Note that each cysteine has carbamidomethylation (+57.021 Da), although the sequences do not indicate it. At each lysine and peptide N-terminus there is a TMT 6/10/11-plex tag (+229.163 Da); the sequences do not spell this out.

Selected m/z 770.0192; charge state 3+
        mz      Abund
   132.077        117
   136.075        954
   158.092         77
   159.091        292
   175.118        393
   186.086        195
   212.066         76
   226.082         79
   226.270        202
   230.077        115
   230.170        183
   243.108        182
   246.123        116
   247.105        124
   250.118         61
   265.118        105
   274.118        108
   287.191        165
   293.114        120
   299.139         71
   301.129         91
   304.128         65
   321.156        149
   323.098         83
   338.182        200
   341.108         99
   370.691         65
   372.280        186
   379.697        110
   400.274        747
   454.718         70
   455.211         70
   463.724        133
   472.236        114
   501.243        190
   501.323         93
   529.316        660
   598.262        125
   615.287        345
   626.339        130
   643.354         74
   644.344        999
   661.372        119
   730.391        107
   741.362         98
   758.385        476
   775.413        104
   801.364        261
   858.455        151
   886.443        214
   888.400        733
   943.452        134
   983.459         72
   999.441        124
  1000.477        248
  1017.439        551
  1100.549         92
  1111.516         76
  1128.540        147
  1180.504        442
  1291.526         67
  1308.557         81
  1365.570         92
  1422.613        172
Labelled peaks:
- y1, 175.118
- y2, 338.182
- y3, 501.243
- y4, 615.287
- y5, 801.364
- y6, 888.400
- y7, 1017.439
- y8, 1180.504
- y9, 1308.557
- y10, 1365.570
- y11, 1422.613
- b1, 287.191
- b2, 400.274
- b3, 529.316
- b4, 644.344
- b5, 758.385
- b6, 886.443
- b8, 1000.477
- b9, 1128.540
- y1-NH3, 158.092
- y2-NH3, 321.156
- y4-NH3, 598.262
- y9-NH3, 1291.526
- b4-H2O, 626.339
- b5-NH3, 741.362
- b8-NH3, 983.459
- b9-NH3, 1111.516
- a2, 372.280
- a3, 501.323
- a5, 730.391
- a9, 1100.549
- internal-QG, 186.086
- internal-DN, 230.077
- internal-NQ, 243.108
- internal-SW-CO, 246.123
- internal-YE-CO, 265.118
- internal-SW, 274.118
- internal-YE, 293.114
- internal-WN, 301.129
- Imm-Y, 136.075
- Imm-W, 159.091
- whole tag, 230.170
Best match: GLEDNQGGQYESWNYYR
Confidence: confident
Modifications: only the fixed ones
Share of listed intensity explained: 83%
Cleavages seen: 16 of 16
Protein match: DnaJ homolog subfamily C member 10 (DNAJC10, Q8IXB1)
Taxon: Homo sapiens
Measured neutral mass: 2307.036 Da
Residues the ladder does not order: none

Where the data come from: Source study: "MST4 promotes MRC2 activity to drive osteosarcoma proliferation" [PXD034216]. The sample under study is from Homo sapiens. Sample details: strain: SaOS-2; material: osteosarcoma cells; tmt mix: MST4 overexpression and empty vector control, three replicates each. The proteins had been digested by trypsin. The mass spectrometer used was Orbitrap Fusion, with HCD as the fragmentation method.